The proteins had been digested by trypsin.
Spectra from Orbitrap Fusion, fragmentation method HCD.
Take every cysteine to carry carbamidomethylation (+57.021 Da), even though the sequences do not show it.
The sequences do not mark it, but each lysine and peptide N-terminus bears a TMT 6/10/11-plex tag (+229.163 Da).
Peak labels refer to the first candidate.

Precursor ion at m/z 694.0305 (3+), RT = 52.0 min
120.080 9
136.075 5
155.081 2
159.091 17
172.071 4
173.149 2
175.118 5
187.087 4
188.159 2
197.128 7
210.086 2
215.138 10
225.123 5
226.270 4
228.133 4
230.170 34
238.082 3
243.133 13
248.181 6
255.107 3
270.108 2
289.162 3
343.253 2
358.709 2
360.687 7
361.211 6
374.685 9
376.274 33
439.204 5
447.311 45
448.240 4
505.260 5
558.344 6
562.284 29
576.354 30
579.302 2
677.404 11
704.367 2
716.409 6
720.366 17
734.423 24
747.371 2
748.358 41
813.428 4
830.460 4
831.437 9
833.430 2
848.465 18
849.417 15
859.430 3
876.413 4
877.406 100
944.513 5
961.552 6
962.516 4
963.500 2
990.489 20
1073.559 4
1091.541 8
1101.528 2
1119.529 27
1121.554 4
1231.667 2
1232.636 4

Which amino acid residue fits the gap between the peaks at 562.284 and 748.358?
The observed gap, 186.074, agrees with the residue mass of tryptophan (W), 186.079.

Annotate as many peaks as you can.
159.091 [imm W], 172.071 [int(NG)], 215.138 [int(EL-CO)], 225.123 [int(EL-H2O)], 228.133 [int(LN)], 230.170 [intact tag], 243.133 [int(EL)], 358.709 [y5-H2O++], 361.211 [b1], 376.274 [y1], 447.311 [y2], 448.240 [b2], 505.260 [b3], 558.344 [y3-H2O], 562.284 [b4], 576.354 [y3], 677.404 [y4], 716.409 [y5-H2O], 720.366 [a5], 734.423 [y5], 748.358 [b5], 830.460 [y6-H2O], 831.437 [y6-NH3], 848.465 [y6], 877.406 [b6], 961.552 [y7], 990.489 [b7], 1073.559 [y8-NH3], 1091.541 [a8], 1101.528 [b8-H2O], 1119.529 [b8]

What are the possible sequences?
MSGGWELELNGTEAK
Certainty: 0.99

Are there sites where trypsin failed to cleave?
None.

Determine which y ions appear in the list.
y1, y2, y3, y4, y5, y6 and y7.